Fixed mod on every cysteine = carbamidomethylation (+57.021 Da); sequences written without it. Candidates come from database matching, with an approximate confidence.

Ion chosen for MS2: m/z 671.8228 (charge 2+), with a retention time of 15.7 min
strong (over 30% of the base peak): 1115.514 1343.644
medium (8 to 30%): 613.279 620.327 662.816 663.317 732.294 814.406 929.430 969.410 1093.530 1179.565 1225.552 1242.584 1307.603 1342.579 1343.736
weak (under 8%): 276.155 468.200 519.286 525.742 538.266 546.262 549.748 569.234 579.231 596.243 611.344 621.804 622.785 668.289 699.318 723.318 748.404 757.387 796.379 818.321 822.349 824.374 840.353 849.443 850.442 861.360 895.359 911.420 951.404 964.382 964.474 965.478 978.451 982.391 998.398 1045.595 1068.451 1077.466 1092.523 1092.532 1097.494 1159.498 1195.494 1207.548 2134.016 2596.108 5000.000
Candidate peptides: {"VQWDGHTATAEK": "firm"}
Modifications: none | Molecular formula: C58H87N17O20 | Share of listed intensity explained: 39%
Identified fragments:
1115.51	y10
1225.55	y11-H2O
929.43	y9
663.32	prec-NH3 2+
814.41	y8
662.82	prec-H2O 2+
613.28	y11-H2O 2+
620.33	y6
1097.49	y10-H2O
276.16	y2
549.75	y10-NH3 2+
519.29	y5
796.38	a7
911.42	y9-H2O
723.32	b6
569.23	b5-NH3
757.39	y7
978.45	b9-H2O
824.37	b7
525.74	b10-NH3 2+

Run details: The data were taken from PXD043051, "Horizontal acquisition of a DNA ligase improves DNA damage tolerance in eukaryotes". Species: Adineta vaga. Sample conditions: material: whole animal soluble protein extract. Proteins were cut into peptides with trypsin. Spectra from timsTOF Pro.